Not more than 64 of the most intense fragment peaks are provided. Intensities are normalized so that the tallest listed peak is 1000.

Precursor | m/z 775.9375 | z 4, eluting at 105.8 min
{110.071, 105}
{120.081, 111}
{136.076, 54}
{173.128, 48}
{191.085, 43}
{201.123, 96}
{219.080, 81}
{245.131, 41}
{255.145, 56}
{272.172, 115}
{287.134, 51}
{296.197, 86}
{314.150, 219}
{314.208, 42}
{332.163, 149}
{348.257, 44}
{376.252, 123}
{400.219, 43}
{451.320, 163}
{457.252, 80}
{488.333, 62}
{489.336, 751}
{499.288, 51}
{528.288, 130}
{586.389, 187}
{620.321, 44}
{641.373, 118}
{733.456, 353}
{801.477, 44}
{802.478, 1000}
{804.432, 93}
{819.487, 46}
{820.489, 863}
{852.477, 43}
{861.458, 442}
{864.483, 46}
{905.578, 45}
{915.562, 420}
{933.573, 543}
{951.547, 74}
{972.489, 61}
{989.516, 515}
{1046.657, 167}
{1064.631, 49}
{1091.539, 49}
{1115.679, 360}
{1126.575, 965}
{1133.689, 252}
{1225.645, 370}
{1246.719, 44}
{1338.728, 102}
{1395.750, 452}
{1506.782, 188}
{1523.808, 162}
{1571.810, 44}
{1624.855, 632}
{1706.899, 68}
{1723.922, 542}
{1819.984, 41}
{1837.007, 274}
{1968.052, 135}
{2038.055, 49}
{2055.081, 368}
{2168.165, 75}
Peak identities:
y2 +PR 272.172
y4 +AN 457.252
y5 +A 528.288
y6 +L 641.373
y7 +Y 804.432
y8 +G 861.458
y9 +Q 989.516
y10 +H 1126.575
y11 +V 1225.645
y12 +L 1338.728
y13 +G 1395.750
y14 +Q 1523.808
y15 +T 1624.855
y16 +V 1723.922
y17 +L 1837.007
y18 +M 1968.052
y19 +S 2055.081
y20 +I 2168.165
b1 +[TMTpro]-A 376.252
b2 +L 489.336
b3 +P 586.389
b4 +F 733.456
b5 +S 820.489
b6 +L 933.573
b7 +I 1046.657
b8 +S 1133.689
y2-17 255.145
y9-17 972.489
y14-17 1506.782
y16-17 1706.899
y17-17 1819.984
y19-17 2038.055
b5-18 802.478
b6-18 915.562
b8-18 1115.679
b9-18 1246.719
a1 348.257
a6 905.578
internal SL-28 173.128
internal SM-28 191.085
internal SL 201.123
internal SM 219.080
internal ML 245.131
internal TQG 287.134
internal SLI-18 296.197
internal PFS-18 314.150
internal SLI 314.208
internal PFS 332.163
internal TQGL 400.219
H immonium 110.071
F immonium 120.081
Y immonium 136.076
Sequence: [TMTpro]-ALPFSLISMLVTQGLVHQGYLAANPR - 0.99
Modifications: a TMTpro tag on the N-terminus
Elemental formula: C136[13C]7H231N35[15N]2O37S
Theoretical neutral mass: 3099.7228 Da
Mass error: -0.6 ppm
Explained intensity: 95%
Backbone bonds with an ion: 23 of 25
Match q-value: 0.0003

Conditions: Species sampled: Rattus norvegicus. The sample: material: hippocampus; time: young adult (8 weeks old at start); tmt mix: ethanol gavage and water gavage rats; fraction: 20. The proteins underwent trypsin digestion. The peptides were measured on Q Exactive HF.